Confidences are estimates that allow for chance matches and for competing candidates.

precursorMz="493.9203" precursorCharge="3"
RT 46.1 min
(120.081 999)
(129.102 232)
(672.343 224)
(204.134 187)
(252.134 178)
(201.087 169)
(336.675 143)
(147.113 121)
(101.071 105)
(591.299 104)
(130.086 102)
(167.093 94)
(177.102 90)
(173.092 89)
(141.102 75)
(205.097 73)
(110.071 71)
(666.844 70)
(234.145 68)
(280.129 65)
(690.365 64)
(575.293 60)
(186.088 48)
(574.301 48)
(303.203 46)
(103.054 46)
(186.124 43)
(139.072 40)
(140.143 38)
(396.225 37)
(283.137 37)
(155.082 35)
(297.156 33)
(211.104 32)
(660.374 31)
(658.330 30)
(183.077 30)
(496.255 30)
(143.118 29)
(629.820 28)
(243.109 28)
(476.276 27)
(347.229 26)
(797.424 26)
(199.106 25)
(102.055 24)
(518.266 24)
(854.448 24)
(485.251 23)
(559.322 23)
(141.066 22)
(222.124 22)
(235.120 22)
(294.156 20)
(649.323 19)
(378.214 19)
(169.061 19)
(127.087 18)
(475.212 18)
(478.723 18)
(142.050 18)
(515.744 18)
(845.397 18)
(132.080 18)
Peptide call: FGQGVHH[+57.0215]TAGQVGK
How sure: 45%
Competing matches: FGQGVH[+57.0215]HTAGQVGK (30%)
Localization is not certain.
Matched peaks (best match): 120.081 imm F | 129.102 y1-H2O | 204.134 y2 | 147.113 y1 | 101.071 imm Q | 130.086 y1-NH3 | 177.102 a2 | 173.092 internal TA | 205.097 b2 | 110.071 imm H | 666.844 y13++ | 186.088 internal GQ | 574.301 y11++ | 303.203 y3 | 186.124 y2-H2O | 155.082 internal TA-H2O | 660.374 y7 | 496.255 y9++ | 243.109 internal GQG | 854.448 y8 | 559.322 y6 | 294.156 internal GVH

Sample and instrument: Species sampled: Homo sapiens. Sample details: material: skin stratum corneum (tape strip); clinical group: actinic keratosis lesion. The protease used was trypsin. Acquired on Q Exactive with HCD.